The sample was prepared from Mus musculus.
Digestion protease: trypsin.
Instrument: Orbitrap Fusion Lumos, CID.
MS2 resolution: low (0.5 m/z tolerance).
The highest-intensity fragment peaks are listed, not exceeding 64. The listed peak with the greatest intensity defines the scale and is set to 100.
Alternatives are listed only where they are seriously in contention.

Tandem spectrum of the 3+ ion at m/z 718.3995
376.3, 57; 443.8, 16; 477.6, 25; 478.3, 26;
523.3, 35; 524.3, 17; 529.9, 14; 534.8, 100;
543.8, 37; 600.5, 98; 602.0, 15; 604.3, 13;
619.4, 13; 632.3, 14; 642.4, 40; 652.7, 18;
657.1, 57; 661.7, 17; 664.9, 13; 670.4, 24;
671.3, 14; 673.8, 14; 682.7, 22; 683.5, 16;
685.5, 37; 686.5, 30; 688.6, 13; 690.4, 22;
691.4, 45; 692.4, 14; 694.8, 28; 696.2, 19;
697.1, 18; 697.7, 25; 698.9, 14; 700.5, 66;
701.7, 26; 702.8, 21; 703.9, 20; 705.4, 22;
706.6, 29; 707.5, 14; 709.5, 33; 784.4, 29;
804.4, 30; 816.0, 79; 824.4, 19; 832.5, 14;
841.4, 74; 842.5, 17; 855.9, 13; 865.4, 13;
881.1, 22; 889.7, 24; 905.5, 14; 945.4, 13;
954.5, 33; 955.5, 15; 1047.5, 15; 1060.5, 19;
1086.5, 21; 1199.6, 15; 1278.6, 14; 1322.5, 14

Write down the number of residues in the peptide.
15 residues in total.

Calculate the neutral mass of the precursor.
Taking the proton mass 1.00728 off the m/z and then multiplying by 3 gives 2152.177 Da.

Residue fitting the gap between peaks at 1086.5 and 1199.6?
Observed difference: 113.1. Matching residue: leucine or isoleucine (L/I). Residue mass: 113.1.

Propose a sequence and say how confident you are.
[+229.1629]-QVGQPM[+15.9949]SIIIGNM[+15.9949]FK[+229.1629]
P(correct): 0.99
Close rivals: none close

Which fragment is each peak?
376.3 y1, 523.3 y2, 534.8 y7^2 or b8-18^2, 543.8 b8^2, 600.5 b9^2, 642.4 b4, 657.1 b10^2, 670.4 y3, 671.3 y3 M+1, 685.5 b11^2, 784.4 y4, 816.0 b13^2, 824.4 y5-17, 841.4 y5, 842.5 y5 M+1, 889.7 b14^2 or y14-18^2, 954.5 y6, 1086.5 b8, 1199.6 b9

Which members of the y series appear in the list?
y1, y2, y3, y4, y5 and y6.

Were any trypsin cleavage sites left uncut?
Zero.

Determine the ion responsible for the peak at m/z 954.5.
Identity of m/z 954.5: y6 - the last 6 residues (IGNMFK), charge 1+.

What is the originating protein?
Aryl-hydrocarbon-interacting protein-like 1 (Aipl1, Q924K1), residues 54 to 68.